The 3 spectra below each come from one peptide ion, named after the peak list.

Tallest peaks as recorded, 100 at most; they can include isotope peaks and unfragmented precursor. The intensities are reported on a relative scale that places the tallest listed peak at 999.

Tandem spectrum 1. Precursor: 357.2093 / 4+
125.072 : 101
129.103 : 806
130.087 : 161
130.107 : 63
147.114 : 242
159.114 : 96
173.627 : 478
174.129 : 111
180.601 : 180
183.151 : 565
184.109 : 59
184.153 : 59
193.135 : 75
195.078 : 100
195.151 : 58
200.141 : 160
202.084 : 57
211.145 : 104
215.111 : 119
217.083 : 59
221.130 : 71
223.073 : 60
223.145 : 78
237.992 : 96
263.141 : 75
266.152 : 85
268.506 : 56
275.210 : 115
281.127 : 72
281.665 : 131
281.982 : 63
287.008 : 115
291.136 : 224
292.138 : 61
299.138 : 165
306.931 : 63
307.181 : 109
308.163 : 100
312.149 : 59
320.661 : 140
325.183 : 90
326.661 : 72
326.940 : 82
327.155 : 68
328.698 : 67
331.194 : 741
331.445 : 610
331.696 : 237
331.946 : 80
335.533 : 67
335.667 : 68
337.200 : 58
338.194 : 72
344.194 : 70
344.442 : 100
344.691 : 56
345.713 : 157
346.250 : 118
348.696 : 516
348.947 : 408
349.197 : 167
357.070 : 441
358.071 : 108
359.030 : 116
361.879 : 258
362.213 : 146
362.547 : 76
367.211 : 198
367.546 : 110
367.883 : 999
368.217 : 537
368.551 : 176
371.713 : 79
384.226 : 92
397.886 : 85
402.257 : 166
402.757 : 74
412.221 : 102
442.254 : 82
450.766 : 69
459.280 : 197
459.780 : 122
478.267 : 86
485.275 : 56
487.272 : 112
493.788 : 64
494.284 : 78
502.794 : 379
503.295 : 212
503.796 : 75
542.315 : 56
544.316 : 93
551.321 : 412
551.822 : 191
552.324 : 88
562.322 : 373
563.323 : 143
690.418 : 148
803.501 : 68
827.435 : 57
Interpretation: NPIPSNLKSEAKK
Conf.: 0.99
Alternative assignments: none in contention
Labelled peaks: 129.103: y(1)-H2O, 130.087: y(1)-NH3, 130.107: y(1)-H2O isotope, 147.114: y(1), 173.627: y(3)++, 174.129: y(3)++ isotope, 184.109: a(2), 195.078: b(2)-NH3, 268.506: y(7)+++, 275.210: y(2), 281.127: PSN-H2O internal, 281.665: y(5)++, 299.138: PSN internal, 307.181: b(3)-H2O, 308.163: b(3)-NH3, 328.698: y(12)++++, 335.533: y(9)+++, 337.200: y(6)-NH3++, 345.713: y(6)++, 346.250: y(3), 367.883: y(10)+++, 368.217: y(10)+++ isotope, 368.551: y(10)+++ 2nd isotope, 402.257: y(7)++, 402.757: y(7)++ isotope, 412.221: IPSN internal, 450.766: y(8)-NH3++, 459.280: y(8)++, 459.780: y(8)++ isotope, 493.788: y(9)-H2O++, 494.284: y(9)-NH3++, 502.794: y(9)++, 503.295: y(9)++ isotope, 503.796: y(9)++ 2nd isotope, 542.315: y(10)-H2O++, 544.316: y(5)-H2O, 551.321: y(10)++, 551.822: y(10)++ isotope, 552.324: y(10)++ 2nd isotope, 562.322: y(5), 563.323: y(5) isotope, 690.418: y(6), 803.501: y(7)

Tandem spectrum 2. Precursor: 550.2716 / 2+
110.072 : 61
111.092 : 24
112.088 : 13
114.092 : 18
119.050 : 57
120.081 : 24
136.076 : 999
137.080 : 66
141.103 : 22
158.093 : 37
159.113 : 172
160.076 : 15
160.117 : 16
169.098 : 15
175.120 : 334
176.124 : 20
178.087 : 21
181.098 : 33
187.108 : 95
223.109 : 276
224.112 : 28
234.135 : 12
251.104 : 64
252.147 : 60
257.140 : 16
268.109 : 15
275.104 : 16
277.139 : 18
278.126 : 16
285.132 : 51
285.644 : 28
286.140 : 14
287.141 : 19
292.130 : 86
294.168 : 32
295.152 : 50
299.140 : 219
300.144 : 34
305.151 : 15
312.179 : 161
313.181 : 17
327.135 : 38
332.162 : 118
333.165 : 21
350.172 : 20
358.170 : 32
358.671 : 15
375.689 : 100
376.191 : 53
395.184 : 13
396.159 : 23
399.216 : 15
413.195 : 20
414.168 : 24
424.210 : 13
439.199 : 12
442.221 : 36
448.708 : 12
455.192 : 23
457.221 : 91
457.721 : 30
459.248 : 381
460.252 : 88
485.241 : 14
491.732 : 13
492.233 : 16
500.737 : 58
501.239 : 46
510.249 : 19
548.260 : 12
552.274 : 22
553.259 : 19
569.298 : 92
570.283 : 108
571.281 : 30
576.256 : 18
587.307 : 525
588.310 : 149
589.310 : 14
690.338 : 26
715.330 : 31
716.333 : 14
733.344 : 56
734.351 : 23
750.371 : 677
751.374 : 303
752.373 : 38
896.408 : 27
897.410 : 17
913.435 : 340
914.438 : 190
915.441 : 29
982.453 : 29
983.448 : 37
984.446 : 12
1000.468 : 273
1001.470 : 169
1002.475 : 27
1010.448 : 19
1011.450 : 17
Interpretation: VSYYQFHR
Conf.: 0.99
Alternative assignments: none in contention
Labelled peaks: 110.072: Imm-H, 112.088: Imm-R-NH3, 120.081: Imm-F, 136.076: Imm-Y, 137.080: Imm-Y isotope, 158.093: y(1)-NH3, 159.113: a(2), 160.117: a(2) isotope, 169.098: b(2)-H2O, 175.120: y(1), 176.124: y(1) isotope, 187.108: b(2), 223.109: SY-CO internal, 224.112: SY-CO internal isotope, 251.104: SY internal, 285.644: y(4)-NH3++, 292.130: YQ internal, 294.168: y(2)-H2O, 295.152: y(2)-NH3, 299.140: YY-CO internal, 300.144: YY-CO internal isotope, 312.179: y(2), 313.181: y(2) isotope, 327.135: YY internal, 332.162: b(3)-H2O, 333.165: b(3)-H2O isotope, 350.172: b(3), 375.689: y(5)++, 376.191: y(5)++ isotope, 396.159: SYY-H2O internal, 413.195: QFH internal, 414.168: SYY internal, 439.199: YQF internal, 442.221: y(3)-NH3, 448.708: y(6)-NH3++, 455.192: YYQ internal, 457.221: y(6)++, 457.721: y(6)++ isotope, 459.248: y(3), 460.252: y(3) isotope, 491.732: y(7)-H2O++, 492.233: y(7)-H2O++ isotope, 500.737: y(7)++, 501.239: y(7)++ isotope, 569.298: y(4)-H2O, 570.283: y(4)-NH3, 571.281: y(4)-NH3 isotope, 576.256: YQFH internal, 587.307: y(4), 588.310: y(4) isotope, 589.310: y(4) 2nd isotope, 733.344: y(5)-NH3, 734.351: y(5)-NH3 isotope, 750.371: y(5), 751.374: y(5) isotope, 752.373: y(5) 2nd isotope, 896.408: y(6)-NH3, 897.410: y(6)-NH3 isotope, 913.435: y(6), 914.438: y(6) isotope, 915.441: y(6) 2nd isotope, 982.453: y(7)-H2O, 983.448: y(7)-NH3, 984.446: y(7)-NH3 isotope, 1000.468: y(7), 1001.470: y(7) isotope, 1002.475: y(7) 2nd isotope

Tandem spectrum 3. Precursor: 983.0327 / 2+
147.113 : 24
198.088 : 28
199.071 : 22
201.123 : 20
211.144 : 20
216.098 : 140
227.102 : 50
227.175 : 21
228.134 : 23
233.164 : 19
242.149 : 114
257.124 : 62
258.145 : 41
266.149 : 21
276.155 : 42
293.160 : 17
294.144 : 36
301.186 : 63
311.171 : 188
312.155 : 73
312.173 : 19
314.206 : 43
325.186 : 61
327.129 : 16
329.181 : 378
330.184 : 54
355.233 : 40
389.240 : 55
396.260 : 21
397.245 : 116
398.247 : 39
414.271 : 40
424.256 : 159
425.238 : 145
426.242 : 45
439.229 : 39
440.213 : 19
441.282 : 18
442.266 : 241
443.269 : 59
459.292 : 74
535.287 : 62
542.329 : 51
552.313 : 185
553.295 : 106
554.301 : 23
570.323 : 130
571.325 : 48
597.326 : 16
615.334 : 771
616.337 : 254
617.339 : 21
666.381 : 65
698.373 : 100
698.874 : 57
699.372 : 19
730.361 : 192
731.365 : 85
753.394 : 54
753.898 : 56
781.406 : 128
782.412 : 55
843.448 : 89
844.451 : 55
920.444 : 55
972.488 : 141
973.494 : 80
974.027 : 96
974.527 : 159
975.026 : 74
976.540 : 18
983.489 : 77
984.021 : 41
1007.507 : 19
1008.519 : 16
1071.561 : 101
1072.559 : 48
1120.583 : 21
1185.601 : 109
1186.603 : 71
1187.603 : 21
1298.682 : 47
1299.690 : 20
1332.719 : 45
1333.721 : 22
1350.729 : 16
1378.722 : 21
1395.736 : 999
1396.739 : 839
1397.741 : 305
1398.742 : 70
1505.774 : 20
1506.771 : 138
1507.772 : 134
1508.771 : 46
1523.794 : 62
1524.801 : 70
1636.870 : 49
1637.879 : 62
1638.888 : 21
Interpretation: QSLLQPLNVEIDPEIQ(deam)K
Conf.: 0.99
Alternative assignments: none in contention
Labelled peaks: 147.113: y(1), 198.088: b(2)-H2O, 199.071: b(2)-NH3, 201.123: SL internal, 211.144: PL internal, 216.098: b(2), 227.102: PE internal, 227.175: LL internal, 228.134: LN internal, 242.149: LQ internal, 258.145: y(2)-H2O, 276.155: y(2), 301.186: a(3), 311.171: b(3)-H2O, 312.155: b(3)-NH3, 312.173: b(3)-H2O isotope, 314.206: SLL internal, 325.186: PLN internal, 329.181: b(3), 330.184: b(3) isotope, 355.233: LLQ internal, 389.240: y(3), 414.271: a(4), 424.256: b(4)-H2O, 425.238: b(4)-NH3, 426.242: b(4)-NH3 isotope, 442.266: b(4), 443.269: b(4) isotope, 542.329: a(5), 552.313: b(5)-H2O, 553.295: b(5)-NH3, 554.301: b(5)-NH3 isotope, 570.323: b(5), 571.325: b(5) isotope, 597.326: y(5)-H2O, 615.334: y(5), 616.337: y(5) isotope, 617.339: y(5) 2nd isotope, 666.381: PLNVEI internal, 698.373: y(12)++, 698.874: y(12)++ isotope, 699.372: y(12)++ 2nd isotope, 730.361: y(6), 731.365: y(6) isotope, 753.394: y(13)-H2O++, 753.898: y(13)-H2O++ isotope, 843.448: y(7), 844.451: y(7) isotope, 972.488: y(8), 973.494: y(8) isotope, 974.027: prec-H2O++, 974.527: prec-H2O++ isotope, 975.026: prec-H2O++ 2nd isotope, 976.540: b(9)-NH3, 1071.561: y(9), 1072.559: y(9) isotope, 1185.601: y(10), 1186.603: y(10) isotope, 1187.603: y(10) 2nd isotope, 1298.682: y(11), 1299.690: y(11) isotope, 1332.719: b(12)-H2O, 1333.721: b(12)-H2O isotope, 1350.729: b(12), 1378.722: y(12)-NH3, 1395.736: y(12), 1396.739: y(12) isotope, 1397.741: y(12) 2nd isotope, 1398.742: y(12) 3rd isotope, 1505.774: y(13)-H2O, 1506.771: y(13)-NH3, 1507.772: y(13)-NH3 isotope, 1508.771: y(13)-NH3 2nd isotope, 1523.794: y(13), 1524.801: y(13) isotope, 1636.870: y(14), 1637.879: y(14) isotope, 1638.888: y(14) 2nd isotope

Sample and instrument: Sample source (organism): Homo sapiens. Frag. method: HCD.